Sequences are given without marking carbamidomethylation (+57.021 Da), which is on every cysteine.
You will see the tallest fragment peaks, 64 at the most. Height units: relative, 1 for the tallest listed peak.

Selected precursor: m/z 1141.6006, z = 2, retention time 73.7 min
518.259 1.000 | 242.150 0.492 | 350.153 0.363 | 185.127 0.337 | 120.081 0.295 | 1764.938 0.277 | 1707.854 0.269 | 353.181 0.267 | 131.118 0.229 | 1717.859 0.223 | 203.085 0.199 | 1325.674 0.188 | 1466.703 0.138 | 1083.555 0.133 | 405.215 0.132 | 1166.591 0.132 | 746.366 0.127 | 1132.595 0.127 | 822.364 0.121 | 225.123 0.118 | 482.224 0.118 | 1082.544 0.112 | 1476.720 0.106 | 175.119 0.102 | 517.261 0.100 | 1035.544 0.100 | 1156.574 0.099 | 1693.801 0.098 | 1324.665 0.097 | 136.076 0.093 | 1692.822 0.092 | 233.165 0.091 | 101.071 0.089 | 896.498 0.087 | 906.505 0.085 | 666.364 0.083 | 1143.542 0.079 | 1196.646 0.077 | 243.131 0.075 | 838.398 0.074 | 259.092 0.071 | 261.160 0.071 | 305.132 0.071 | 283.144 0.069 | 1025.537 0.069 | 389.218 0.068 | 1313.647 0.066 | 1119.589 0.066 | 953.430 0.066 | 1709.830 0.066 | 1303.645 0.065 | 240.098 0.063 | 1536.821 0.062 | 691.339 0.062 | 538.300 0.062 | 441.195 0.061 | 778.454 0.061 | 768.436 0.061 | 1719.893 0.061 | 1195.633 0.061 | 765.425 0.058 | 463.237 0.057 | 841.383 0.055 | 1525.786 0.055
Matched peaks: 185.127 is y1; 518.259 is y4; 746.366 is y6; 353.181 is b3; 1536.821 is b14; 1764.938 is b16; 1132.595 is prec-H2O²⁺; 101.071 is immonium Q; 120.081 is immonium F
Assignment: AR(+10.01)DSLIQSLATQLELDGFER(+10.01)
Confidence in the match: low
Neutral mass: 2281.187 Da

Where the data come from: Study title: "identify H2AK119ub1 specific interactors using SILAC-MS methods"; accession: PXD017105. This sample is of Homo sapiens origin. The sample: strain: HEK293T; material: nuclear extract pull-down; extract: mononucleosome pull-down, in-gel digest; bait: H2AK119ub1 mononucleosome and unmodified H2A mononucleosome mixed. The digesting enzyme was trypsin. Mass spectrometer Q Exactive, fragmentation HCD.